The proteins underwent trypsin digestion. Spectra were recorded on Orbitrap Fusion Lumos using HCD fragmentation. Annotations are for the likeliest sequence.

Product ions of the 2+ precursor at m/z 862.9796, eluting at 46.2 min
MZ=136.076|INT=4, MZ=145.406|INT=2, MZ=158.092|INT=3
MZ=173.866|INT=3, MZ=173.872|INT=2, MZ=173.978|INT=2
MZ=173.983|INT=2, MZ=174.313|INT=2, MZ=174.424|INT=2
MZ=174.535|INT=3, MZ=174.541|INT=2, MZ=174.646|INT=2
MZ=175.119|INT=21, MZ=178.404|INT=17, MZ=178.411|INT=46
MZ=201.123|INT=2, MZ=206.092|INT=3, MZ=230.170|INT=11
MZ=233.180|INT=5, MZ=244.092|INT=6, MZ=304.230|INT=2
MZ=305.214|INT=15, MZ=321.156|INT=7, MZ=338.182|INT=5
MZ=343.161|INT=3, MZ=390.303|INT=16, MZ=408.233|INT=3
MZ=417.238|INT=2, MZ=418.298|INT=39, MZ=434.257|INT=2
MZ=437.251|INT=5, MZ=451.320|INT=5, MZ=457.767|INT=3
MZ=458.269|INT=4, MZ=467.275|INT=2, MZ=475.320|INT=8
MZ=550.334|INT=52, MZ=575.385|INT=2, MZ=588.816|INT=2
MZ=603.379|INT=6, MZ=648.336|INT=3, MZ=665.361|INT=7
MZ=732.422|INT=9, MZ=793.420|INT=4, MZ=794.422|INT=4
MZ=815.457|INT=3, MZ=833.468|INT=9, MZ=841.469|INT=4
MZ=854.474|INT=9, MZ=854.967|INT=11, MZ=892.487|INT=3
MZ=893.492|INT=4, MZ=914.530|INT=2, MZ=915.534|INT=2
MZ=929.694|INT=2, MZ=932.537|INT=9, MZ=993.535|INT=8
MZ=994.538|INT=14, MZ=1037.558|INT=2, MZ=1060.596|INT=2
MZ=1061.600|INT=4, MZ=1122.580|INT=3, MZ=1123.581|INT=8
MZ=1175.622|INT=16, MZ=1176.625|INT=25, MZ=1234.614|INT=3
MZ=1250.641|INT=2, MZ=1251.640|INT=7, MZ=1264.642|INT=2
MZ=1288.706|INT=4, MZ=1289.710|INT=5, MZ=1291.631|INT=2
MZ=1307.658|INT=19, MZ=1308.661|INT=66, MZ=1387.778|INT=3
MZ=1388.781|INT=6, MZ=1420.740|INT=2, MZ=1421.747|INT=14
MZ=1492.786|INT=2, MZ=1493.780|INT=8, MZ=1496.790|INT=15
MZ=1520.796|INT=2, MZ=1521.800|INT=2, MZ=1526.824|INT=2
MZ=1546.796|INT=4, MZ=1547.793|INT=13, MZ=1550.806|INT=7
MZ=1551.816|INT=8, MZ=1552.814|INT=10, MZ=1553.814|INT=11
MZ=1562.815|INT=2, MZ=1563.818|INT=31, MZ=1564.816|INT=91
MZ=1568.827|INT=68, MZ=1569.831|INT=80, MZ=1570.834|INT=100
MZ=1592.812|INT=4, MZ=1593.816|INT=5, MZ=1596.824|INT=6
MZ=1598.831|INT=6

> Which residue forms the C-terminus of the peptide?
Arginine [R].

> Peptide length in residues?
12 amino acid residues.

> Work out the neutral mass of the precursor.
1723.945 Da, calculated as (m/z − 1.00728) × 2.

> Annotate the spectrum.
y1: 175.119
y2: 338.182
y3: 437.251
y4: 550.334
y5: 665.361
y6: 793.420
y7: 892.487
y8: 993.535
y9: 1122.580
y10: 1250.641
y11: 1307.658
b1: 418.298
b2: 475.320
b3: 603.379
b4: 732.422
b5: 833.468
b6: 932.537
b7: 1060.596
b8: 1175.622
b9: 1288.706
b10: 1387.778
y1-17: 158.092
y2-17: 321.156
y5-17: 648.336
b5-18: 815.457
b6-18: 914.530
a1: 390.303
a3: 575.385
internal VQD: 343.161
imm(Y): 136.076
tag ion: 305.214
b6-18 isotope: 915.534
b9 isotope: 1289.710

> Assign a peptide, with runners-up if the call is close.
(+304.21)-IGQETVQDIVYR
Match confidence: secure
Lower-ranked matches: nothing close

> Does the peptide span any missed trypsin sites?
It has none.